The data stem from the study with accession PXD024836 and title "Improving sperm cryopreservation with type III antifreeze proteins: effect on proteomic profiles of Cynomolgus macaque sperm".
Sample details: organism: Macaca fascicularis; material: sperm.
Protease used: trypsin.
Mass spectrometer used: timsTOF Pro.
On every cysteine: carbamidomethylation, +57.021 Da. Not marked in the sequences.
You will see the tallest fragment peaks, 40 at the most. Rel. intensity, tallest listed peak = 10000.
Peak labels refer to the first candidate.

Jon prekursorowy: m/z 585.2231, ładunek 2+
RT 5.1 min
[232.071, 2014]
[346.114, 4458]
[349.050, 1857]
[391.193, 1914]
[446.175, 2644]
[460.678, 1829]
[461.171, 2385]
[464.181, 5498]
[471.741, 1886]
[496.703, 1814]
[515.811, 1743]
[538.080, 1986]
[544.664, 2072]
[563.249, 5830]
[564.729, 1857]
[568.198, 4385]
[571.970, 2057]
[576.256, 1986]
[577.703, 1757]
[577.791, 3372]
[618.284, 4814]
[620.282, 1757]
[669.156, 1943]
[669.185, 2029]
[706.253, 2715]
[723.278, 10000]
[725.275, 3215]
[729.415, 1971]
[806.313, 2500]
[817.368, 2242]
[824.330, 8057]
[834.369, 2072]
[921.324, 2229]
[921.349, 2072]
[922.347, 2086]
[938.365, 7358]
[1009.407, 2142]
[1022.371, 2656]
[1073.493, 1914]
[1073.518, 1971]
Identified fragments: y3 464.181; y4 563.249; y5 723.278; y6 824.330; y7 938.365; y8 1009.407; b2 232.071; b3 346.114; b6 706.253; y3-H2O 446.175; y6-H2O 806.313; y7-NH3 921.349; y7-H2O^2 460.678; y7-NH3^2 461.171; y7-NH3 M+1 922.347
Candidate: CANTCVECR [confident, 99%]
Mods: only the fixed ones
Chemical formula: C42H72N16O17S3
Monoisotopic mass: 1168.4423 Da
Error: -9.1 ppm
Intensity explained: 52%
Cleavages seen: 6 of 8
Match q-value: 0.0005
Measured neutral mass: 1168.432 Da
Termini: one end was not made by the enzyme
Order not fixed by the main ion series: E7-R9